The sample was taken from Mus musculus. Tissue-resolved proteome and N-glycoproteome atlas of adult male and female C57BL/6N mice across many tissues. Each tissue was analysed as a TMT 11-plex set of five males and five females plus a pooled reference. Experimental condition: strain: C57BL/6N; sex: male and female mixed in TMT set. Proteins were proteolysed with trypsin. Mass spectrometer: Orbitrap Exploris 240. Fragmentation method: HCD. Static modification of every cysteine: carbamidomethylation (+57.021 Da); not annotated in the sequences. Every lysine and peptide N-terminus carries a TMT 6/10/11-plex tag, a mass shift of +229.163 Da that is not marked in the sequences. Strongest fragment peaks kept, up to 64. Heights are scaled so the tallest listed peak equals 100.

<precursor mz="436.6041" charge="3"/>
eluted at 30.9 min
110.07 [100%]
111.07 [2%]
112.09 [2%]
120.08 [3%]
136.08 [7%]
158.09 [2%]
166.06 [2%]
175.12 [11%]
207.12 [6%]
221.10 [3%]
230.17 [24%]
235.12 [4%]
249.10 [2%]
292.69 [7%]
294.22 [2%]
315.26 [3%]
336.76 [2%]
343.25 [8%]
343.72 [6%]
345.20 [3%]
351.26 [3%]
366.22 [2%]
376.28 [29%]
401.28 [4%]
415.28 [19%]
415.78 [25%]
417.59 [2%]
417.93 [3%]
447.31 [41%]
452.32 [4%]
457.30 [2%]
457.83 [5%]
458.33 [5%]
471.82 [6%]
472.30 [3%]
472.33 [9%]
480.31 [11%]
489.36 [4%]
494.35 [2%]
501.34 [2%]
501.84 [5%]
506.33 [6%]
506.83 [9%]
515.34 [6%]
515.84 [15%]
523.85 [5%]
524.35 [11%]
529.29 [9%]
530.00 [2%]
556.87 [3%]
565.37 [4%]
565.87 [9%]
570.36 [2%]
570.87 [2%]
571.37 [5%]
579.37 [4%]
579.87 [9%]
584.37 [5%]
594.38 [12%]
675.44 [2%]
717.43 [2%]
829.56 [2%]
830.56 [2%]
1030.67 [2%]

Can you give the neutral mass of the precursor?
M = (m/z − 1.00728) × 3 = 1306.790 Da.

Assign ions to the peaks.
y1: 376.28
y2: 447.31
y3: 594.38
y4(2+): 366.22
b1: 343.25
b2: 480.31
a1: 315.26
a2: 452.32
internal HP-CO: 207.12
internal HP: 235.12
imm H: 110.07
imm F: 120.08
cleaved tag: 230.17

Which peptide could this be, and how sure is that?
{"LHPHFAK": "confident, 99%"}

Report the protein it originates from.
Hexokinase-2 (Hk2, O08528), residues 867 to 873.

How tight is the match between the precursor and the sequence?
m/z calculated: 436.6045. Resulting error: -0.8 ppm.

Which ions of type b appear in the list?
b1 and b2.